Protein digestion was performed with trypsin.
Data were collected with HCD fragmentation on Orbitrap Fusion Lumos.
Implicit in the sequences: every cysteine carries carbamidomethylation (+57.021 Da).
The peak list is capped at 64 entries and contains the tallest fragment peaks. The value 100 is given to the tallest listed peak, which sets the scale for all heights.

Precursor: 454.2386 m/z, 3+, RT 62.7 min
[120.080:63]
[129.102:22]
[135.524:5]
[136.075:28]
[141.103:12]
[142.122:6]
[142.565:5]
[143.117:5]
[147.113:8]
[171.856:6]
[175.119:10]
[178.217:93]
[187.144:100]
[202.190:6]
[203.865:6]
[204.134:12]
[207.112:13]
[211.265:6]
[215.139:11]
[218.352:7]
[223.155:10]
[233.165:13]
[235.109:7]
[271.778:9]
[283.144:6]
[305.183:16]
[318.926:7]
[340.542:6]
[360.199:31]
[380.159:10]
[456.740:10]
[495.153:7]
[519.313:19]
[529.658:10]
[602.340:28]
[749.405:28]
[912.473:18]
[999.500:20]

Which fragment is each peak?
175.119 (y1), 360.199 (y3), 602.340 (y4), 749.405 (y5), 912.473 (y6), 456.740 (y6^2), 999.500 (y7), 215.139 (b2), 187.144 (a2), 207.112 (int FS-28), 235.109 (int FS), 120.080 (immonium F), 136.075 (immonium Y)

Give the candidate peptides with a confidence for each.
TIFSYFK(gg)GQR (confident, 99%)